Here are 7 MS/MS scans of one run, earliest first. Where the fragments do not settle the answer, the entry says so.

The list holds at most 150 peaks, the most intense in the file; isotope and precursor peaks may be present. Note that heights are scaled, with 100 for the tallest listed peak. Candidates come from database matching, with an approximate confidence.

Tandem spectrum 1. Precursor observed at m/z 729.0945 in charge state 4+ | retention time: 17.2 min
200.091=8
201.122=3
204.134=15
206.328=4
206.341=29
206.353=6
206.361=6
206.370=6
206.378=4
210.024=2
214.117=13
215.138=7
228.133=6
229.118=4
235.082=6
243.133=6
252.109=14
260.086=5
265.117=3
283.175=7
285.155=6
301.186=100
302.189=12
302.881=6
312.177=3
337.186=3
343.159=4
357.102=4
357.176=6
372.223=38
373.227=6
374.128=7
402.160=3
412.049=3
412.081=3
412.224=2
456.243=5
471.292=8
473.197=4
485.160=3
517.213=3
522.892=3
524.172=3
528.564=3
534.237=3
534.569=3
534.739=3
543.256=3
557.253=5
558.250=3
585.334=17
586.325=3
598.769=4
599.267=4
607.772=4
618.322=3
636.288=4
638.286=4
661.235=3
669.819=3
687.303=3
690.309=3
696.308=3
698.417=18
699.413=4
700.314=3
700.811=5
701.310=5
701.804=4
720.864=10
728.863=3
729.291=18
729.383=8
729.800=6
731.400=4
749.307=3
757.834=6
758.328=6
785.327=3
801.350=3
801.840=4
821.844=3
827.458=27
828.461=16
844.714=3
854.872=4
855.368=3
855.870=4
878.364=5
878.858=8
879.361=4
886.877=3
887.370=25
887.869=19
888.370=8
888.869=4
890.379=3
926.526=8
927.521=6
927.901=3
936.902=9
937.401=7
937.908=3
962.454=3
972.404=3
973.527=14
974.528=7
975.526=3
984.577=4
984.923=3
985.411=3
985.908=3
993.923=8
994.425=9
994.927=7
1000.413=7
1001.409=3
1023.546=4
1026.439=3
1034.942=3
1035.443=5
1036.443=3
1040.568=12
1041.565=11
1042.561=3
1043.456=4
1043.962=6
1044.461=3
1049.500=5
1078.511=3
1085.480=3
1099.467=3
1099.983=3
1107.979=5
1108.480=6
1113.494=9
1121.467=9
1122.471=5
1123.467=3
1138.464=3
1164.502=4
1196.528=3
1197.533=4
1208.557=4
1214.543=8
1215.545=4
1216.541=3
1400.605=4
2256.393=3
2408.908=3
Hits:
- NHKEEM[+15.9949]SQLTGQ[+0.9840]NSGDVNVEINVAPGK isolated at M+1 0.90
Cleavages seen: 20 of 26
Protein match: Keratin, type I cytoskeletal 9 (KRT9, P35527)
Peak assignments: y2 (204.134), y3 (301.186), y4 (372.223), y5 (471.292), y6 (585.334), y7 (698.417), y8 (827.458), y9 (926.526), y10 (1040.568), b2 (252.109), b5 (638.286), b6 (785.327), b8 (1000.413), b9 (1113.494), b9^2+ (557.253), b10 (1214.543), b10^2+ (607.772), b11^2+ (636.288), b12 (1400.605), b12^2+ (700.811), b13^2+ (757.834), b14^2+ (801.350), b14^3+ (534.569), b16^2+ (887.370), b17^2+ (936.902), b18^2+ (993.923), b19^2+ (1043.456), b20^2+ (1107.979), y3-H2O (283.175), y10-NH3 (1023.546), b2-NH3 (235.082), b9-CH4SO (1049.500), b10-H2O (1196.528), b10-H2O^2+ (598.769), b13-NH3^2+ (749.307), b16-H2O^2+ (878.364), b16-NH3^2+ (878.858), b17-H2O^2+ (927.901), b18-NH3^2+ (985.411), b19-NH3^2+ (1034.942), b20-NH3^2+ (1099.467), int(VE-CO) (201.122), int(VN) (214.117), int(LT) (215.138), int(IN) (228.133), int(VE) (229.118), int(EI) (243.133), int(SGD) (260.086), int(NVA) (285.155), int(NVE) (343.159), int(EIN) (357.176), int(NSGD) (374.128), int(TGQ[+0.9840]N) (402.160), int(NVEI) (456.243), y3 13C (302.189), y4 13C (373.227), b10-H2O^2+ 13C (599.267), b12^2+ 13C (701.310), y8 13C (828.461), b16-NH3^2+ 13C (879.361), b16^2+ 13C (887.869), b16^2+ 13C2 (888.370), b16^2+ 13C3 (888.869), y9 13C (927.521), b17^2+ 13C (937.401), b17^2+ 13C2 (937.908), b18-NH3^2+ 13C (985.908), b18^2+ 13C (994.425), b18^2+ 13C2 (994.927), b8 13C (1001.409), b19-NH3^2+ 13C (1035.443), y10 13C (1041.565), y10 13C2 (1042.561), b19^2+ 13C (1043.962), b19^2+ 13C2 (1044.461), b20^2+ 13C (1108.480), b10-H2O 13C (1197.533), b10 13C (1215.545), b10 13C2 (1216.541)

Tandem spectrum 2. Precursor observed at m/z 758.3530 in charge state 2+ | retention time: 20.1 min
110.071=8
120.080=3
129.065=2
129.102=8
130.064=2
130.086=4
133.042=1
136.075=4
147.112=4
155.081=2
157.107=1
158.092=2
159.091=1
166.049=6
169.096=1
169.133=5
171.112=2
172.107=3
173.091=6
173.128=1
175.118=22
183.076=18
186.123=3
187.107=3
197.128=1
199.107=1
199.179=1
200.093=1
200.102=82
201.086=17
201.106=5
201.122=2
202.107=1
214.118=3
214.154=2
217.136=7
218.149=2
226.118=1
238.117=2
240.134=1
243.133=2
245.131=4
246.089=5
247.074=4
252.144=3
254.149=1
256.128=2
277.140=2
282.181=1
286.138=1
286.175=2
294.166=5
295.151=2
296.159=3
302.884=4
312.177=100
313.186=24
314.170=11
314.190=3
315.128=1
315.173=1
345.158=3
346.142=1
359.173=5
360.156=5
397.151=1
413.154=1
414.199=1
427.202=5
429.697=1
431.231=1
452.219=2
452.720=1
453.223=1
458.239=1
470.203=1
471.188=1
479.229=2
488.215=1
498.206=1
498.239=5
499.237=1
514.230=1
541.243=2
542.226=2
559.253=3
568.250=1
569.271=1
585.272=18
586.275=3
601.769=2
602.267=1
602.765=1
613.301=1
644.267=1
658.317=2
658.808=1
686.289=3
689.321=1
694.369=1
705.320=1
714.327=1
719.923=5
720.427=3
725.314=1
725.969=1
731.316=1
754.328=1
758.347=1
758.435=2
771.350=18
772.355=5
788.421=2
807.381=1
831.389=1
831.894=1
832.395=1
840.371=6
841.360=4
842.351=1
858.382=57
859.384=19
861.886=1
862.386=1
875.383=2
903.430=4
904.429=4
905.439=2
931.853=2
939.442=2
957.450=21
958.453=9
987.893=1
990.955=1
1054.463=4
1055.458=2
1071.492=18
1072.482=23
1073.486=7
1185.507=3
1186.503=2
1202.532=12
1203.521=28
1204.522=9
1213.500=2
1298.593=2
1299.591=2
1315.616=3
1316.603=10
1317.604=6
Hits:
- AQ[+0.9840]IMNVSWSADHR 0.35
- AQIMN[+0.9840]VSWSADHR 0.10
Peak assignments (best match): y1 (175.118), y2 (312.177), y3 (427.202), y4 (498.239), y5 (585.272), y6 (771.350), y7 (858.382), y7^2+ (429.697), y8 (957.450), y8^2+ (479.229), y9 (1071.492), y10 (1202.532), y10^2+ (601.769), y11 (1315.616), b2 (201.086), b3 (314.170), b5 (559.253), b6 (658.317), y1-H2O (157.107), y1-NH3 (158.092), y2-H2O (294.166), y2-NH3 (295.151), y5-NH3 (568.250), y6-NH3 (754.328), y7-H2O (840.371), y7-NH3 (841.360), y8-H2O (939.442), y9-NH3 (1054.463), y10-NH3 (1185.507), y11-NH3 (1298.593), b2-H2O (183.076), b3-H2O (296.159), b5-H2O (541.243), b5-NH3 (542.226), b10-NH3 (1072.482), a2 (173.091), a3 (286.175), parent^2+ (758.347), int(VS-H2O) (169.096), int(NV-CO) (186.123), int(VS) (187.107), int(NV) (214.118), int(IM-CO) (217.136), int(Q[+0.9840]I) (243.133), int(IM) (245.131), int(MN) (246.089), int(MNV) (345.158), int(IMN) (359.173), int(IMNV) (458.239), int(Q[+0.9840]IMN) (488.215), imm(H) (110.071), imm(W) (159.091), b3 13C (315.173), y5 13C (586.275), y10^2+ 13C (602.267), y10^2+ 13C2 (602.765), y6 13C (772.355), y7 13C (859.384), y8 13C (958.453), y9-NH3 13C (1055.458), b10-NH3 13C (1073.486), y10-NH3 13C (1186.503), y11-NH3 13C (1299.591)

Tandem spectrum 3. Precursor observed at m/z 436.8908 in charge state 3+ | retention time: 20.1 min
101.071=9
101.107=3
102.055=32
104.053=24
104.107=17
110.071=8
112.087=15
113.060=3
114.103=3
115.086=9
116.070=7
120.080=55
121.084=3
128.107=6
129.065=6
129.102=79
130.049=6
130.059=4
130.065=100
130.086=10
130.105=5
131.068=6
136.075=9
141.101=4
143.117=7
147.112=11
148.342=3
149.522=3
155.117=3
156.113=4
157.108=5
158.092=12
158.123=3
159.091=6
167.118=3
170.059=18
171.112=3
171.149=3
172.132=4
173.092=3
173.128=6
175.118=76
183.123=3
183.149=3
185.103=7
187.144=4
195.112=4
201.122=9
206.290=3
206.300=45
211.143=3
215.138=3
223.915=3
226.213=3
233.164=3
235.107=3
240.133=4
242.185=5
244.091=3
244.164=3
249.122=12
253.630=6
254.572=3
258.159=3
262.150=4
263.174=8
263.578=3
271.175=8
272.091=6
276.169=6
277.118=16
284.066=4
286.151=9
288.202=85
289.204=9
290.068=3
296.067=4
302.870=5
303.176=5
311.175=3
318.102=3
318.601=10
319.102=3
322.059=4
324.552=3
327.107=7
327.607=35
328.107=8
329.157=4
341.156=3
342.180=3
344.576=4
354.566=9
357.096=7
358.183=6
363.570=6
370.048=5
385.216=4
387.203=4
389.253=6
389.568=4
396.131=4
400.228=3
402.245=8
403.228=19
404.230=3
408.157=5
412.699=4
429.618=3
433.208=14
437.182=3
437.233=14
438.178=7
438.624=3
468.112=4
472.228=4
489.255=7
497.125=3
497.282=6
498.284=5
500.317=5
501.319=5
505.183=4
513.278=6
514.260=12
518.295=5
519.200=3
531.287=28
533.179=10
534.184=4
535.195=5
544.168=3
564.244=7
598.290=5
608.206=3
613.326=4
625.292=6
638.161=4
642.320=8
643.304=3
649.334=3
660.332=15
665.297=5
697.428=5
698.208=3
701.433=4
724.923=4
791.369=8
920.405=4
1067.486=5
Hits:
- IKFEMEQN[+0.9840]LR 0.90
- IKFEMEQ[+0.9840]NLR 0.05
Mass error: -2.9 ppm
Cleavages seen: 9 of 9
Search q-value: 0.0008
Protein match: Keratin, type I cytoskeletal 9 (KRT9, P35527)
Peak assignments (best match): y1 (175.118), y2 (288.202), y3 (403.228), y4 (531.287), y5 (660.332), y6 (791.369), y7 (920.405), y8 (1067.486), y9^2+ (598.290), b2 (242.185), b3 (389.253), b4 (518.295), b5 (649.334), y1-H2O (157.108), y1-NH3 (158.092), y2-NH3 (271.175), y3-H2O (385.216), y4-H2O (513.278), y4-NH3 (514.260), y5-H2O (642.320), y5-NH3 (643.304), int(FEM) (408.157), imm(Q) (101.071), imm(K) (101.107), imm(E) (102.055), imm(M) (104.053), imm(R-NH3) (112.087), imm(F) (120.080), imm(F) 13C (121.084), y2 13C (289.204), y3 13C (404.230)

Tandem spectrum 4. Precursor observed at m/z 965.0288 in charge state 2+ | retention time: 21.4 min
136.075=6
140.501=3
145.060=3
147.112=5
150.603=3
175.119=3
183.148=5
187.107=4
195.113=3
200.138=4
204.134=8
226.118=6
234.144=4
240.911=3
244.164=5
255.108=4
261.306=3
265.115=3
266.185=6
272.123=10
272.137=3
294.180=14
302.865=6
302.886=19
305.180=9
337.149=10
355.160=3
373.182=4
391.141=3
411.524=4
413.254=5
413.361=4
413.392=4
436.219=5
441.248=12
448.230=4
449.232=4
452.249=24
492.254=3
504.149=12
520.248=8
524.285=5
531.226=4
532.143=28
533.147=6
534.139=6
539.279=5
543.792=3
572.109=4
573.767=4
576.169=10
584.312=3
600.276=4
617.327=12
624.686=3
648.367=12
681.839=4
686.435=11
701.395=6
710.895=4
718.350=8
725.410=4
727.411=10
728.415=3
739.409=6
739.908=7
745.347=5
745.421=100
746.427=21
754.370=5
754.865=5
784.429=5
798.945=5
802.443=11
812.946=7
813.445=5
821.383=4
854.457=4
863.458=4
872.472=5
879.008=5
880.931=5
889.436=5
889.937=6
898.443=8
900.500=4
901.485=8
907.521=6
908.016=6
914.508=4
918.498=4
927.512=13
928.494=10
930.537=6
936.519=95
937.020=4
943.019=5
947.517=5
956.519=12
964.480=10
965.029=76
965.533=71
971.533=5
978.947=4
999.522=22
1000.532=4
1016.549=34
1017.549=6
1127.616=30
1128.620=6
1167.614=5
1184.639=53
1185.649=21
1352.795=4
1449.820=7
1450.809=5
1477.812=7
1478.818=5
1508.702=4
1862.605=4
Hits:
- DRTFPTPIAK[+57.0215]PPVFTGK 0.75
Peak assignments: y1 (147.112), y2 (204.134), y3 (305.180), y4 (452.249), y6 (648.367), y7 (745.421), y8 (930.537), y16^2+ (907.521), b2 (272.137), b3 (373.182), b4 (520.248), b6 (718.350), b8 (928.494), b9 (999.522), b10 (1184.639), b13 (1477.812), b13^2+ (739.409), b14^2+ (812.946), b15^2+ (863.458), y2-NH3 (187.107), y7-H2O (727.411), b2-NH3 (255.108), b5-NH3 (600.276), b10-NH3 (1167.614), b10-NH3^2+ (584.312), b15-H2O^2+ (854.457), a4 (492.254), a9 (971.533), a13 (1449.820), parent-NH3^2+ (956.519), parent^2+ (965.029), int(PPV) (294.180), int(PPVF) (441.248), y7-H2O 13C (728.415), b13^2+ 13C (739.908), y7 13C (746.427), b14^2+ 13C (813.445), y16^2+ 13C (908.016), parent^2+ 13C (965.533), b9 13C (1000.532), b10 13C (1185.649), b13 13C (1478.818)

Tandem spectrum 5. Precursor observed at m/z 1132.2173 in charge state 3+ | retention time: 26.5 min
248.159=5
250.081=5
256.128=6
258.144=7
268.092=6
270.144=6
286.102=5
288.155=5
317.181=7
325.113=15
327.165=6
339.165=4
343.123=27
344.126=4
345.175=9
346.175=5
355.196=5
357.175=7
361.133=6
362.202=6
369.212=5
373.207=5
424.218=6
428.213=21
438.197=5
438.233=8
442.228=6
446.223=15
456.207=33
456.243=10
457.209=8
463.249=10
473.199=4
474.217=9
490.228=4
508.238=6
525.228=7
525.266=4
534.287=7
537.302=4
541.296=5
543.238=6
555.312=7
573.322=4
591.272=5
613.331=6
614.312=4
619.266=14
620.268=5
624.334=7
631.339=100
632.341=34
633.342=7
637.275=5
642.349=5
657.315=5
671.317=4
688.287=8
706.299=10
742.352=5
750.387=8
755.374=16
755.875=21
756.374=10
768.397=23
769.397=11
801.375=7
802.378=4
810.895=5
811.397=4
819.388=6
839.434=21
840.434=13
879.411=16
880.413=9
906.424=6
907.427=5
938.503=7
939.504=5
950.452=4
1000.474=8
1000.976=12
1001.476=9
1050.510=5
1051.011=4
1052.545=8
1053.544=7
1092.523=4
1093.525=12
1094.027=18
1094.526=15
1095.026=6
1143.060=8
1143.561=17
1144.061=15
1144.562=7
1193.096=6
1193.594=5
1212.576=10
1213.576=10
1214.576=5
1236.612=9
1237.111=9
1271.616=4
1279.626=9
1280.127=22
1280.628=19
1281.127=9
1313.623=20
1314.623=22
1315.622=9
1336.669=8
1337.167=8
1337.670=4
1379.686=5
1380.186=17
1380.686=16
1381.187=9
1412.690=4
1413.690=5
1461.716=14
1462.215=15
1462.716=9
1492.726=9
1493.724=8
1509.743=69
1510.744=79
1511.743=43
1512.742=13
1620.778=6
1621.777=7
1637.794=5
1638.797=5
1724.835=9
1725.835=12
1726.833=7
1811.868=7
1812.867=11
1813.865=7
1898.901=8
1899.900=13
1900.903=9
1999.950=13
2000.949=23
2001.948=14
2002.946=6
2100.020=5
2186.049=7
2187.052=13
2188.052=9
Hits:
- Q[+0.9840]SSGLYSLSSVVSVTSSSQPVTC[+57.0215]NVAHPATNTK 0.99
Mass error: -1.7 ppm
Cleavages seen: 24 of 32
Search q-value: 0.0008
Peak assignments: y2 (248.159), y3 (362.202), y4 (463.249), y5 (534.287), y6 (631.339), y7 (768.397), y8 (839.434), y9 (938.503), y10 (1052.545), y11 (1212.576), y12 (1313.623), y12^2+ (657.315), y13 (1412.690), y14 (1509.743), y14^2+ (755.374), y15 (1637.794), y16 (1724.835), y17 (1811.868), y18 (1898.901), y19 (1999.950), y19^2+ (1000.474), y21 (2186.049), y21^2+ (1093.525), y22^2+ (1143.060), y25^2+ (1279.626), y27^2+ (1379.686), b4 (361.133), b5 (474.217), b6 (637.275), y3-NH3 (345.175), y4-NH3 (446.223), y6-H2O (613.331), y6-NH3 (614.312), y7-H2O (750.387), y14-NH3 (1492.726), y15-NH3 (1620.778), y15-NH3^2+ (810.895), b3-H2O (286.102), b4-H2O (343.123), b5-H2O (456.207), b6-H2O (619.266), b7-H2O (706.299), b8-H2O (819.388), b11-H2O (1092.523), int(SGL) (258.144), int(PAT) (270.144), int(SLS) (288.155), int(SSVV) (373.207), int(PVTC[+57.0215]NV) (671.317), b4-H2O 13C (344.126), b5-H2O 13C (457.209), b6-H2O 13C (620.268), y6 13C (632.341), y6 13C2 (633.342), y14^2+ 13C (755.875), y14^2+ 13C2 (756.374), y7 13C (769.397), y15-NH3^2+ 13C (811.397), y8 13C (840.434), y9 13C (939.504), y19^2+ 13C (1000.976), y19^2+ 13C2 (1001.476), y10 13C (1053.544), y21^2+ 13C (1094.027), y21^2+ 13C2 (1094.526), y21^2+ 13C3 (1095.026), y22^2+ 13C (1143.561), y22^2+ 13C2 (1144.061), y22^2+ 13C3 (1144.562), y11 13C (1213.576), y11 13C2 (1214.576), y25^2+ 13C (1280.127), y25^2+ 13C2 (1280.628), y25^2+ 13C3 (1281.127), y12 13C (1314.623), y12 13C2 (1315.622), y13 13C (1413.690), y14-NH3 13C (1493.724), y14 13C (1510.744), y14 13C2 (1511.743), y14 13C3 (1512.742), y15-NH3 13C (1621.777), y15 13C (1638.797), y16 13C (1725.835), y16 13C2 (1726.833), y17 13C (1812.867), y17 13C2 (1813.865), y18 13C (1899.900), y18 13C2 (1900.903), y19 13C (2000.949), y19 13C2 (2001.948), y19 13C3 (2002.946), y21 13C (2187.052), y21 13C2 (2188.052)

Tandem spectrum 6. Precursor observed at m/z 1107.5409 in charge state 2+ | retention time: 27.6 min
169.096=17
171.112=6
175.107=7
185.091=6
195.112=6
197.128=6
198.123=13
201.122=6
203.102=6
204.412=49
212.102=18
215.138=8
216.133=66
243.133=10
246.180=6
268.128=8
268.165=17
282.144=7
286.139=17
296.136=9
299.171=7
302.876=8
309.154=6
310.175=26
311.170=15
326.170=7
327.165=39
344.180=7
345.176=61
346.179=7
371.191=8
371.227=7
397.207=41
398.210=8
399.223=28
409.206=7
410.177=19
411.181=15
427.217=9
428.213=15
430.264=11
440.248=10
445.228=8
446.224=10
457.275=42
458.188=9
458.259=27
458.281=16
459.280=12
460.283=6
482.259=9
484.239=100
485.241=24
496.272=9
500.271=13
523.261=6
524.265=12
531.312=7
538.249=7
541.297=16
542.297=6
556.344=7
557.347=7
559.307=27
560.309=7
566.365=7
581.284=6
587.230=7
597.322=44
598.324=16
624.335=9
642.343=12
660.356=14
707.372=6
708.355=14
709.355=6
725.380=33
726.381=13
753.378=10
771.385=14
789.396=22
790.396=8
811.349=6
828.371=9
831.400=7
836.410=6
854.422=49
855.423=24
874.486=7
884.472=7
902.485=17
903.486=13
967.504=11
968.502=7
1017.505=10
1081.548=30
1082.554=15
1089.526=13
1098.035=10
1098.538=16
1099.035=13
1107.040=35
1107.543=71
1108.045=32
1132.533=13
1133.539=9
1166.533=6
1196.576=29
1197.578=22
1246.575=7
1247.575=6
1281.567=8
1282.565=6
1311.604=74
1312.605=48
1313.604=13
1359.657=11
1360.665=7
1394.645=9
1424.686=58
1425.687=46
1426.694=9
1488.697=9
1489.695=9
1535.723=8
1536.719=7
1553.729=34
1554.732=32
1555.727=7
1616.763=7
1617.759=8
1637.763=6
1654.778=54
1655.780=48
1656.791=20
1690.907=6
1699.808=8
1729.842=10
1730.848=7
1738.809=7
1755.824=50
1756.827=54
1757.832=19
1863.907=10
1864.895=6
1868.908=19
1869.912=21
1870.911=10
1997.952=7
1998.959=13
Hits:
- SKELTTEIDN[+0.9840]NIEQISSYK isolated at M+1 0.90
Cleavages seen: 16 of 18
Protein match: Keratin, type I cytoskeletal 10 (KRT10, P13645)
Peak assignments: y2 (310.175), y3 (397.207), y4 (484.239), y5 (597.322), y6 (725.380), y7 (854.422), y8 (967.504), y9 (1081.548), y10 (1196.576), y11 (1311.604), y12 (1424.686), y13 (1553.729), y14 (1654.778), y15 (1755.824), y16 (1868.908), y17 (1997.952), b2 (216.133), b3 (345.176), b4 (458.259), b5 (559.307), b6 (660.356), b7 (789.396), b8 (902.485), b9 (1017.505), b10 (1132.533), b11 (1246.575), b12 (1359.657), b13 (1488.697), b14 (1616.763), b15 (1729.842), y6-H2O (707.372), y6-NH3 (708.355), y7-H2O (836.410), y13-H2O (1535.723), y15-NH3 (1738.809), b2-H2O (198.123), b3-H2O (327.165), b4-H2O (440.248), b5-H2O (541.297), b6-H2O (642.343), b7-H2O (771.385), b8-H2O (884.472), a4 (430.264), a5 (531.312), a8 (874.486), parent-H2O^2+ (1098.035), parent^2+ (1107.040), int(TT-CO) (175.107), int(TT-H2O) (185.091), int(LT-H2O) (197.128), int(IS) (201.122), int(TT) (203.102), int(LT) (215.138), int(EL) (243.133), int(ELT-H2O) (326.170), int(ELT) (344.180), int(IEQ) (371.191), int(KEL) (371.227), int(ELTT) (445.228), int(IDN[+0.9840]N) (458.188), b3 13C (346.179), y3 13C (398.210), y4 13C (485.241), b5-H2O 13C (542.297), b5 13C (560.309), y5 13C (598.324), y6-NH3 13C (709.355), y6 13C (726.381), b7 13C (790.396), y7 13C (855.423), b8 13C (903.486), y8 13C (968.502), y9 13C (1082.554), parent-H2O^2+ 13C (1098.538), parent-H2O^2+ 13C2 (1099.035), parent^2+ 13C (1107.543), parent^2+ 13C2 (1108.045), b10 13C (1133.539), y10 13C (1197.578), b11 13C (1247.575), y11 13C (1312.605), y11 13C2 (1313.604), b12 13C (1360.665), y12 13C (1425.687), y12 13C2 (1426.694), b13 13C (1489.695), y13-H2O 13C (1536.719), y13 13C (1554.732), y13 13C2 (1555.727), b14 13C (1617.759), y14 13C (1655.780), y14 13C2 (1656.791), b15 13C (1730.848), y15 13C (1756.827), y15 13C2 (1757.832), y16 13C (1869.912), y16 13C2 (1870.911), y17 13C (1998.959)

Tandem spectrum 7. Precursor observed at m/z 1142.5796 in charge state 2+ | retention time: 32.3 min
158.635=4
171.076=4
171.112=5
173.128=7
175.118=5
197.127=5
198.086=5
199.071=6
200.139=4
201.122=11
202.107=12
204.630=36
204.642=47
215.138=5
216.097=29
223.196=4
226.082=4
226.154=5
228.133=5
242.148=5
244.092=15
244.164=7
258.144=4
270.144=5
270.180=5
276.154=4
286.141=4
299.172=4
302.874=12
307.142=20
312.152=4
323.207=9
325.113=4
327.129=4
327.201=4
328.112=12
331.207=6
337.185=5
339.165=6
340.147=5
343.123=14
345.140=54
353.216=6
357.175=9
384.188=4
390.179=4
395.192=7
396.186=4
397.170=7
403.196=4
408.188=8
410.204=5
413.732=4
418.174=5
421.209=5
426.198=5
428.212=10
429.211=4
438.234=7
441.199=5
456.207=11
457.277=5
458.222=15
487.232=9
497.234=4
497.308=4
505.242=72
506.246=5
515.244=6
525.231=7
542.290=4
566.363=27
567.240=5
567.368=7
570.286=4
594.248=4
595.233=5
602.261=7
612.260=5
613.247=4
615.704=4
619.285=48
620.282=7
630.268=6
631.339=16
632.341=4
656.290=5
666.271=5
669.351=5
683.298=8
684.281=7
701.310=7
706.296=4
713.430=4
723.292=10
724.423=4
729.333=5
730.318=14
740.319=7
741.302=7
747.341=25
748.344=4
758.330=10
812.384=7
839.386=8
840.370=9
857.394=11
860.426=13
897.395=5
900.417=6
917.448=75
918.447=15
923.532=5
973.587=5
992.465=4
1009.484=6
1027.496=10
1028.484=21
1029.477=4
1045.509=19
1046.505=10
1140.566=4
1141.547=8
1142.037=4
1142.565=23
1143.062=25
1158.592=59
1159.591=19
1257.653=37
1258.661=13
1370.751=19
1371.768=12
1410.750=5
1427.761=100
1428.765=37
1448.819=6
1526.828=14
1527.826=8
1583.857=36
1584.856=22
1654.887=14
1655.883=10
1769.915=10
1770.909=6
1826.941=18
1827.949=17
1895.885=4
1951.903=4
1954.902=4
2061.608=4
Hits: not identified

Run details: The sample comes from Mus musculus. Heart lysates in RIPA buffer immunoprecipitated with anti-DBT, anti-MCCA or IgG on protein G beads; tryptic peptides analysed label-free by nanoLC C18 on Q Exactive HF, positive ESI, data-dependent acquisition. Conditions of this sample: treatment: anti-DBT antibody pull-down. Digestion enzyme: trypsin. MS/MS fragmentation: HCD.